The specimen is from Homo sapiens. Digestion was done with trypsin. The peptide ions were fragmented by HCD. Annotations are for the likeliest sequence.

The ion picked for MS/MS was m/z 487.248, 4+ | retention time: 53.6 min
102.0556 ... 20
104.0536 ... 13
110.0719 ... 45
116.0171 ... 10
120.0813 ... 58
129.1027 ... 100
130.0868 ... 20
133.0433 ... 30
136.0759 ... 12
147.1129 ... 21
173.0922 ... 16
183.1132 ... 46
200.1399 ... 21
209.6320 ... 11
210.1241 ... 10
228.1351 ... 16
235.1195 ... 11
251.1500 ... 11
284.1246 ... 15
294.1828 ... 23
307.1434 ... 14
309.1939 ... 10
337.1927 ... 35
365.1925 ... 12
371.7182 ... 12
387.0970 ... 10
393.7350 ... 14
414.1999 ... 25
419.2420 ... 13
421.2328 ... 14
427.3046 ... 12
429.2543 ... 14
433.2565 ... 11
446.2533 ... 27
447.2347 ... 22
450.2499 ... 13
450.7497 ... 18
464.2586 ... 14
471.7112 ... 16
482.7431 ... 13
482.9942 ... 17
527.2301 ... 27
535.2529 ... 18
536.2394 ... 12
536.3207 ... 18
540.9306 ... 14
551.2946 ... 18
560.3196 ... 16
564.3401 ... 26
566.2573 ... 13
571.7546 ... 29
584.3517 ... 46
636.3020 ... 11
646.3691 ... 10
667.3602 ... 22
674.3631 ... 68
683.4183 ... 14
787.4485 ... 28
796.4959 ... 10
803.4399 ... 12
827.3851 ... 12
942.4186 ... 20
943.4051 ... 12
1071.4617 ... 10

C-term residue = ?
Residue: lysine (K).

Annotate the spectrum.
129.1027	y1-H2O
674.3631	b6-NH3
120.0813	imm(F)
110.0719	imm(H)
337.1927	b6-H2O 2+
133.0433	imm(C(cam))
571.7546	y9 2+
787.4485	b7-NH3
446.2533	b4-H2O
527.2301	y8-H2O 2+
414.1999	y6 2+
294.1828	y2
447.2347	b4-NH3
667.3602	y5
147.1129	y1
200.1399	a2
942.4186	y7
102.0556	imm(E)
130.0868	y1-NH3
536.3207	y4
551.2946	b10-H2O 2+
482.9942	parent-NH3 4+
471.7112	y7 2+
228.1351	b2
560.3196	b5-NH3
464.2586	b4
393.7350	b7-H2O 2+
429.2543	b8-H2O 2+
482.7431	parent-H2O 4+
104.0536	imm(M)
827.3851	y6
365.1925	int. HLN
536.2394	y8 2+
251.1500	int. HL
309.1939	b3-H2O
1071.4617	y8
210.1241	b2-H2O

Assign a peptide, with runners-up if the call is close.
{"QVVHLNLAEDC(cam)MNKFK": "firm"}